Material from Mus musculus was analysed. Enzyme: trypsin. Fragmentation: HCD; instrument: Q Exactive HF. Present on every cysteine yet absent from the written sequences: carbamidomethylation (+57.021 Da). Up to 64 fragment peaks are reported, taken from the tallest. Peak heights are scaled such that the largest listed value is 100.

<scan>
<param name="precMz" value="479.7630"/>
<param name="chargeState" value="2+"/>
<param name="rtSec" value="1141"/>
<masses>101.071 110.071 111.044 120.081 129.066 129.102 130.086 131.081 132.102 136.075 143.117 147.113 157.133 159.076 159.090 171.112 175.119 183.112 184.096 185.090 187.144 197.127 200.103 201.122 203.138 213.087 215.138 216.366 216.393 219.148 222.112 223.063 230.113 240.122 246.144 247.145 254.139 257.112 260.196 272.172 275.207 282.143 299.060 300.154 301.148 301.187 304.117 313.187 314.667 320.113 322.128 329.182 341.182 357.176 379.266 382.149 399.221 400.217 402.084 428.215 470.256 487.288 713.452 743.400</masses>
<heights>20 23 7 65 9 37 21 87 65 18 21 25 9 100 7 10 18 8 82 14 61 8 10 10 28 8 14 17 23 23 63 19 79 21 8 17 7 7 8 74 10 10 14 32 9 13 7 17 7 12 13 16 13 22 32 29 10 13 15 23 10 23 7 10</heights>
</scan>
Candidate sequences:
1. SAAVAK[+100.0160]QAL (confidence 90%)
Mods: succinylation on K6; Backbone bonds with an ion: 7 of 8; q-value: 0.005; Protein: Aconitate hydratase, mitochondrial (Aco2, Q99KI0); Protein positions: 396-404; Precursor neutral mass: 957.511 Da; Peptide ends: one end was not made by the enzyme; Order not shown by the fragments: S1-A2
Explained peaks:
101.071  immonium Q
131.081  a2
132.102  y1
159.076  b2
203.138  y2
230.113  b3
301.187  a4
313.187  y3-H2O
314.667  b6²⁺
329.182  b4
399.221  int VAK[+100.0160]
400.217  b5
428.215  int AK[+100.0160]Q
470.256  int AVAK[+100.0160]